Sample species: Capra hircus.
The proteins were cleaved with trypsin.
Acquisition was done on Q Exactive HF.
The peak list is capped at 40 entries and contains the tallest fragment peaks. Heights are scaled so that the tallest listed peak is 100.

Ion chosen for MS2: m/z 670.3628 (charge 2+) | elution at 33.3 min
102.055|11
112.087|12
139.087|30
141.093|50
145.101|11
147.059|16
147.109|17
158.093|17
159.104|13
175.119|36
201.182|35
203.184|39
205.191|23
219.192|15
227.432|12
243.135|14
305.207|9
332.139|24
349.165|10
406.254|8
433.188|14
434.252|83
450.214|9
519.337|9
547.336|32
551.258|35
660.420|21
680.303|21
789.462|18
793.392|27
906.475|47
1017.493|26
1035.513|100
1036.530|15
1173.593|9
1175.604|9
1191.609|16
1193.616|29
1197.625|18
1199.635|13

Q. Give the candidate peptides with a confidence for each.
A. [+304.2054]-ELLETTC[+71.0371]R [90%]

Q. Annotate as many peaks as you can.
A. 175.12 (y1), 349.17 (y2), 450.21 (y3), 551.26 (y4), 680.30 (y5), 793.39 (y6), 906.48 (y7), 434.25 (b1), 547.34 (b2), 660.42 (b3), 789.46 (b4), 158.09 (y1-NH3), 332.14 (y2-NH3), 433.19 (y3-NH3), 406.25 (a1), 519.34 (a2), 243.14 (internal LE), 102.06 (immonium E), 112.09 (immonium R-NH3)

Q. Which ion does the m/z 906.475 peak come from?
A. m/z: 906.475 | Ion: y7 | Description: the last 7 residues (LLETTCR), charge 1+